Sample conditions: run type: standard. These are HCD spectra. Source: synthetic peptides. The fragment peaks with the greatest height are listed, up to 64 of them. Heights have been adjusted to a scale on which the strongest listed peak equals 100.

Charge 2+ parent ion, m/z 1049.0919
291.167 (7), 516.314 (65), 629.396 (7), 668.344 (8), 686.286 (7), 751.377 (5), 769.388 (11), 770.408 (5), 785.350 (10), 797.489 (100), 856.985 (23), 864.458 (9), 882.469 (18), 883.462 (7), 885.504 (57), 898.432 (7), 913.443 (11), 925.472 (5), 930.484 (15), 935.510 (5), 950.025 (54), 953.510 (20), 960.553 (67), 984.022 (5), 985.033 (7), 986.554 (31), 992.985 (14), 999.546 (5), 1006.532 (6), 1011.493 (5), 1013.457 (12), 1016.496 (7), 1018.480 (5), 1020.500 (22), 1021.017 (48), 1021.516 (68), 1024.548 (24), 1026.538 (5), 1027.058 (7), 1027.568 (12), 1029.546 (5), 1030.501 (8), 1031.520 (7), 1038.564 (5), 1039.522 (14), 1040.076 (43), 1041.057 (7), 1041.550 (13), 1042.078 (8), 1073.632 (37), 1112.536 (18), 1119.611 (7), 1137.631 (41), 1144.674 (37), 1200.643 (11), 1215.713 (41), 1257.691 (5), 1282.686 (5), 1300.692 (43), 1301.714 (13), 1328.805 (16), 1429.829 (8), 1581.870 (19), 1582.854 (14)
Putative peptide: VVEGPWTLAALYPALPKSGK (very strong, 99%)
Mods: none
Theoretical neutral mass: 2096.1670 Da
Error: +1.1 ppm
Matched intensity: 64%
Observed mass: 2096.169 Da
Order taken from the database: P5-W6, P13-A14, P16-K17, S18-K20
Labelled peaks:
797.489 y8
960.553 y9
516.314 y5
885.504 y17^2+
950.025 y18^2+
1040.076 prec-H2O^2+
1300.692 b12
1137.631 b11
1215.713 y12
1144.674 y11
1073.632 y10
1024.548 b10
856.985 y16^2+
953.510 b9
1581.870 b15
882.469 b8
1328.805 y13
769.388 b7
864.458 b8-H2O
1429.829 y14
668.344 b6
291.167 y3
629.396 y6
1119.611 b11-H2O
1006.532 b10-H2O
751.377 b7-H2O
999.546 y19^2+
935.510 b9-H2O
1282.686 b12-H2O